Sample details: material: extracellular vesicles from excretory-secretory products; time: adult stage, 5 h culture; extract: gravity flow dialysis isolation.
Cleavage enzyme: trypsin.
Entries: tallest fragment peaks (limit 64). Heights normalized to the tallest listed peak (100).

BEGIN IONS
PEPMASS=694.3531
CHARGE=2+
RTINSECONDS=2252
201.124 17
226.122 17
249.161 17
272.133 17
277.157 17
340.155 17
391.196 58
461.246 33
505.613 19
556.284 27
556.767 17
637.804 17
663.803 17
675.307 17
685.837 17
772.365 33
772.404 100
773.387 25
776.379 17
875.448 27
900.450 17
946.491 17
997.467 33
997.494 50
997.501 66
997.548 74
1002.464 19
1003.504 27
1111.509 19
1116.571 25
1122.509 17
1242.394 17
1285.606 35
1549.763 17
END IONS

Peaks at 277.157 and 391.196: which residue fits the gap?
The step is 114.039; asparagine (N) has residue mass 114.043 and matches it.

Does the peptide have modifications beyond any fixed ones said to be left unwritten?
The answer is no.

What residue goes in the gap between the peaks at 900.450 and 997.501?
With a residue mass of 97.053, proline (P) matches the gap of 97.051.

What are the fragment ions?
y4	461.246
y7 +PVD	772.404
y8 +Q	900.450
y9 +P	997.501
y10^2+ +N	556.284
y11^2+ +Y	637.804
b2 +IY	277.157
b3 +N	391.196
a2	249.161
precursor-NH3^2+	685.837

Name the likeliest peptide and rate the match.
{"IYNPQPVDQASR": "almost certain, 99%"}

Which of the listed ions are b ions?
b2 and b3.

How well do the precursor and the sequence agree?
Calculated m/z 694.3519 implies an error of +1.8 ppm.